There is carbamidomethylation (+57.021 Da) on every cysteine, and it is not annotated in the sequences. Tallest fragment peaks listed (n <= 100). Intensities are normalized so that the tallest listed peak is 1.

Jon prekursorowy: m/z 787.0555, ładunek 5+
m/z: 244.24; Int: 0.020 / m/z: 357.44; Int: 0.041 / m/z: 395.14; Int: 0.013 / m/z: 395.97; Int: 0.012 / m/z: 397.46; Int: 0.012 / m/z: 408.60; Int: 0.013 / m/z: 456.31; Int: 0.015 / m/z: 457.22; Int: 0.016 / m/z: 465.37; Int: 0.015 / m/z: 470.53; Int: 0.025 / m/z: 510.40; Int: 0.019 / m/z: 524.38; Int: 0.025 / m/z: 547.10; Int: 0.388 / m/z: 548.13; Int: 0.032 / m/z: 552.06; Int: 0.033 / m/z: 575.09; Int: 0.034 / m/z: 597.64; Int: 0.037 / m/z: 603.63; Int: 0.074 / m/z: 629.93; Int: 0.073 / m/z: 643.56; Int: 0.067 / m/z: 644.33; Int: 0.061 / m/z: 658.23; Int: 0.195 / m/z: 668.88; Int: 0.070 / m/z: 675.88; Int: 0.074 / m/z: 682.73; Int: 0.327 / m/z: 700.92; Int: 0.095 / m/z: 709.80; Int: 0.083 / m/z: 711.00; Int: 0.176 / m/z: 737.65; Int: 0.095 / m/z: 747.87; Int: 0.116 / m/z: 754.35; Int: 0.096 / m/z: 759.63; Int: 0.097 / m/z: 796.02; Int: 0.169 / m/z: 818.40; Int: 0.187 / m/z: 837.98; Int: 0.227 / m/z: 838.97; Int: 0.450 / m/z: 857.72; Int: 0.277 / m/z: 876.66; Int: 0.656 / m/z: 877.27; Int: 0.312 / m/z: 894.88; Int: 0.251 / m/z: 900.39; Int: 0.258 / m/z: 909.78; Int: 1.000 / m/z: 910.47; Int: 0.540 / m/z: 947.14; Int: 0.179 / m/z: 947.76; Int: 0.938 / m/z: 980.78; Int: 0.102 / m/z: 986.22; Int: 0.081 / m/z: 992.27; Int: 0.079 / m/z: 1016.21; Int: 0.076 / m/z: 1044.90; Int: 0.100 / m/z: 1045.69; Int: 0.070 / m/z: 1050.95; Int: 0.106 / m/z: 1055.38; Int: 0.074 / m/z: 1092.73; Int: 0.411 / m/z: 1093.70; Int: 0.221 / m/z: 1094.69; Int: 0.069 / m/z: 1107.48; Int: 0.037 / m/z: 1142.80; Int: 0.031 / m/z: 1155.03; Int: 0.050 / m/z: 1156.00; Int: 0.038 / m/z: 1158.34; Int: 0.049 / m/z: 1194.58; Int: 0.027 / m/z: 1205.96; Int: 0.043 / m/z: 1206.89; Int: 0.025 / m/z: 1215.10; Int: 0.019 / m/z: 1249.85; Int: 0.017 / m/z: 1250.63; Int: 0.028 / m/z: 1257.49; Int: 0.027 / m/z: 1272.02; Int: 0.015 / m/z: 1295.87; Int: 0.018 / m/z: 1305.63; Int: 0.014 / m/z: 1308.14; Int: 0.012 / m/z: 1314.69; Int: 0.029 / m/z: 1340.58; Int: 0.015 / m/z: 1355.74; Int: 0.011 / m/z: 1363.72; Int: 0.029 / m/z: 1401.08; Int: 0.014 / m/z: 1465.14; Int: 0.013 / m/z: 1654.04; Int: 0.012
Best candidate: HLQLAVRNDEELNKLLGGVTIAQGGVLPNIQAVLLPK
Posterior probability: 90%
Runners-up: none close
Mods: none; Calculated monoisotopic mass: 3930.2419 Da; Precursor mass error: -0.2 ppm; Intensity explained: 41%; Backbone bonds with an ion: 12 of 36; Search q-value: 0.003; Protein: Histone H2A (H2AX, A0A1L1RNY8); Species: Gallus gallus; Stretches of unproven order: H1-R7, N8-D9, L12-V19, T20-A22, Q23-G24, G25-V26, P28-I30, Q31-V33, P36-K37
Identified fragments: 244.24 y2, 357.44 y3, 470.53 y4, 1092.73 y10, 547.10 y10²⁺, 1205.96 y11, 603.63 y11²⁺, 818.40 b7, 524.38 b9²⁺, 1305.63 b11, 1050.95 b19²⁺, 796.02 b22³⁺, 857.72 b24³⁺, 1363.72 b26²⁺, 909.78 b26³⁺, 1055.38 b30³⁺, 992.27 b18-H2O²⁺, 700.92 b19³⁺ or b12-H2O²⁺, 709.80 b12²⁺ or y14²⁺, 876.66 b25³⁺ or y26³⁺, 1093.70 y10 isotope, 1206.89 y11 isotope

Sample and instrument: The biological source of the sample is Gallus gallus. Protein cleavage by trypsin. Measured on LTQ Orbitrap Velos. Low-resolution MS/MS; allow 0.5 m/z on fragment masses.